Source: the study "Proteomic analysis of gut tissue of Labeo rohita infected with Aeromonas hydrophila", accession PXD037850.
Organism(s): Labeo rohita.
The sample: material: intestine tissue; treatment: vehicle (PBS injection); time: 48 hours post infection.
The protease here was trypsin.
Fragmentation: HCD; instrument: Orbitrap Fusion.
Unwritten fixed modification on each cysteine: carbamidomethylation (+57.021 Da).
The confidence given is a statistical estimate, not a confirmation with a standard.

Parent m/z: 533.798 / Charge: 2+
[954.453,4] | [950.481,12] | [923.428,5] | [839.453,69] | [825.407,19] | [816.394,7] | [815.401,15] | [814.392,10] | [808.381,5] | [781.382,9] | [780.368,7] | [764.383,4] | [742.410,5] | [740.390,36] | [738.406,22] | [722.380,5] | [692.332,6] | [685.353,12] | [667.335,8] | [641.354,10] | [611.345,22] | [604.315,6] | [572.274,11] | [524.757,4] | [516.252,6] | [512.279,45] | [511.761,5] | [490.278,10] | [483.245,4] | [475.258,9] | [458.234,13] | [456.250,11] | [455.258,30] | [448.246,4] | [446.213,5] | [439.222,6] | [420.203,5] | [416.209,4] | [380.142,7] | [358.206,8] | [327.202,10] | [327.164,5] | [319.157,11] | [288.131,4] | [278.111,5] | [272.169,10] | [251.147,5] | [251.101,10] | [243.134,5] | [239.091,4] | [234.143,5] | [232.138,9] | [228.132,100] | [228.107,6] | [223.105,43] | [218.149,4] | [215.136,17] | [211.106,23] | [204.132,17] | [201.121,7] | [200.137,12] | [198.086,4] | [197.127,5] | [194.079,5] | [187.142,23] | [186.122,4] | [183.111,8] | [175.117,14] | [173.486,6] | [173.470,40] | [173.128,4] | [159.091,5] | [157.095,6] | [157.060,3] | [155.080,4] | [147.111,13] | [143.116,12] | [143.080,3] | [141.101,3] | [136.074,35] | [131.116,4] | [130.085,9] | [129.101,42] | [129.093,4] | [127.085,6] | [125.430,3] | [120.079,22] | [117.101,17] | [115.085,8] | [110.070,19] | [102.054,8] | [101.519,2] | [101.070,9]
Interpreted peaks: {"y1": 147.111, "y2": 204.132, "y4": 358.206, "y5": 455.258, "y6": 512.279, "y7": 611.345, "y8": 740.390, "y9": 839.453, "b2": 228.132, "b3": 327.202, "y1-H2O": 129.101, "y1-NH3": 130.085, "y2-H2O": 186.122, "y8-H2O": 722.380, "y10-NH3": 950.481, "y10-H2O^2+": 475.258, "b2-NH3": 211.106, "b4-NH3": 439.222, "a2": 200.137, "imm Q": 101.070, "imm E": 102.054}
Sequences that fit: {"VQVEVGPPGGK": "99%"}
Modifications: none; Monoisotopic mass: 1065.5819 Da; Matched intensity: 43%; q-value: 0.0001; Neutral mass: 1065.581 Da; Order taken from the database: V1-Q2, P8-G9